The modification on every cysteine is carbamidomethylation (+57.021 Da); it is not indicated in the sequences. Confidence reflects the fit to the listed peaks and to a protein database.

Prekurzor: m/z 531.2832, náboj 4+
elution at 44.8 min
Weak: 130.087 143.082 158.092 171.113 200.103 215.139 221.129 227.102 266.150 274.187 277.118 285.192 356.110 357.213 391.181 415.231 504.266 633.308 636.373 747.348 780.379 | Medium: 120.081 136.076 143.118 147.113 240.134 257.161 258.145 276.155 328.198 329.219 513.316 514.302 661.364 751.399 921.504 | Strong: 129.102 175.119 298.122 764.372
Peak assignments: {"y1-H2O": 129.102, "Y immonium": 136.076, "y2-H2O": 258.145, "F immonium": 120.081, "y1": 147.113, "y2": 276.155, "y1-NH3": 130.087, "y4": 504.266, "y5": 633.308, "y6": 780.379, "y3": 391.181}
Proposed sequence: KYLKPGEKPEATFELDEK (highly likely)
Chemical formula: C97H152N22O31 | Calculated mass: 2121.0994 Da | Backbone bonds with an ion: 6 of 17

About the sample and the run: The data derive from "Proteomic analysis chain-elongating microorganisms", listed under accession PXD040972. A chain-elongating enrichment culture dominated by Clostridium kluyveri was grown in batch bioreactors with ethanol as the only substrate (or with added acetate or butyrate) to test whether the catabolic stoichiometry shifts, for example to direct ethanol-to-hexanoate conversion. Whole-cell shotgun proteomics compared biomass from the inoculum with samples taken at the start of later metabolic phases of the ethanol-only batch, each injected in technical replicate. Sample conditions: organism: Clostridium kluyveri-dominated enrichment culture; material: cell pellet; medium: mineral medium. The protease here was trypsin. Note that the data were acquired on Q Exactive with HCD fragmentation.